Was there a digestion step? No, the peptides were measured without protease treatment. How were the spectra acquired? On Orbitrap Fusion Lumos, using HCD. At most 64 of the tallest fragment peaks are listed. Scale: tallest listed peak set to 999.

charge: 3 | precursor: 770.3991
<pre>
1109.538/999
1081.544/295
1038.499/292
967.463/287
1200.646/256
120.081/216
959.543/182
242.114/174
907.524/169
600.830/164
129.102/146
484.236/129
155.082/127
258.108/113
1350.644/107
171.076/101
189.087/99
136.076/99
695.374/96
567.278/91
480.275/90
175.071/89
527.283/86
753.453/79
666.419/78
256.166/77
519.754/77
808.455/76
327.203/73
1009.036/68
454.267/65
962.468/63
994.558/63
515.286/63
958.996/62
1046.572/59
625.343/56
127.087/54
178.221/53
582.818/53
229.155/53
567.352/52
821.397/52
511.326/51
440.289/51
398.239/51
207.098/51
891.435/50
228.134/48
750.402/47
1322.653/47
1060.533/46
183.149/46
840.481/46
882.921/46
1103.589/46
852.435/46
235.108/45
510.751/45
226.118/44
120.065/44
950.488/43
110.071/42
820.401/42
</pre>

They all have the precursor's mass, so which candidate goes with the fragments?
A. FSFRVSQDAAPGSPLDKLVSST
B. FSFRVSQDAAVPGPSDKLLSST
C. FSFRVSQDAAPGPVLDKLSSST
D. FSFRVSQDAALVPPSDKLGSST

Best fit: A

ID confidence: almost certain
Labelled peaks: y1 = 120.065 | F immonium = 120.081 | int. PG-CO = 127.087 | int. PG = 155.082 | int. SS = 175.071 | y2-H2O = 189.087 | y2 = 207.098 | int. APG = 226.118 | b2 = 235.108 | int. PGS = 242.114 | int. DAA = 258.108 | int. PLDK = 454.267 | y9²⁺ = 480.275 | b8²⁺ = 484.236 | b9-H2O²⁺ = 510.751 | b9²⁺ = 519.754 | int. PGSPLD = 567.278 | int. PLDKL = 567.352 | y12²⁺ = 600.830 | int. PLDKLV = 666.419 | b7 = 852.435 | b18-NH3²⁺ = 950.488 | b18²⁺ = 958.996 | y9 = 959.543 | b8 = 967.463 | b9 = 1038.499 | y10 = 1046.572 | a10 = 1081.544 | y11 = 1103.589 | b10 = 1109.538 | y12 = 1200.646 | a13 = 1322.653 | b13 = 1350.644